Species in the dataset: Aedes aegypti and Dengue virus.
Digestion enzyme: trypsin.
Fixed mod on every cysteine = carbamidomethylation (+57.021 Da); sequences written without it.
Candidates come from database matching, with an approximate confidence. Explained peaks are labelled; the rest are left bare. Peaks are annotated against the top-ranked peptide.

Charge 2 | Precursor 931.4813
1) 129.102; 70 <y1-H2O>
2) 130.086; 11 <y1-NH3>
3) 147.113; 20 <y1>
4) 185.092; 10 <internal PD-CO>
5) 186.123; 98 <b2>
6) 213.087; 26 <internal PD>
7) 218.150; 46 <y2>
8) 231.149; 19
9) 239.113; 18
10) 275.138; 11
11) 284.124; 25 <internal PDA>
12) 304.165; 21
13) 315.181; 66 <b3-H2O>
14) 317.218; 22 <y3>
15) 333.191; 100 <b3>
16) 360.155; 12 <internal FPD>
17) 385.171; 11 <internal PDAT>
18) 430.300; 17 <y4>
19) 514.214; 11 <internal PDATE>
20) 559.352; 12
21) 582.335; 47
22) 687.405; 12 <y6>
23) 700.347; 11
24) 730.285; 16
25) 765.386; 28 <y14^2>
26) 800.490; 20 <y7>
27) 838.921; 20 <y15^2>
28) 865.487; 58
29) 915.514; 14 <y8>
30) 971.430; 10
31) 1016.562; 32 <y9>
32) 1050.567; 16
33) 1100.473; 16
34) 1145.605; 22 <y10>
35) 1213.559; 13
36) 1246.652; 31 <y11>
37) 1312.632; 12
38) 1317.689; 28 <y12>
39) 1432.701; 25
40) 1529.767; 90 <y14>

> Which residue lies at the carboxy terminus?
K, that is, lysine.

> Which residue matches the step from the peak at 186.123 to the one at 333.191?
The match is phenylalanine (F): gap 147.068, residue mass 147.068.

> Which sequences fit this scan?
GKFPDATETDLQELVAK (confidence 99%)

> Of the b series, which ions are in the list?
b2 and b3.

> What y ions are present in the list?
y1, y2, y3, y4, y6, y7, y8, y9, y10, y11, y12, y14 and y15.

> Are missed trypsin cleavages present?
1, after K2.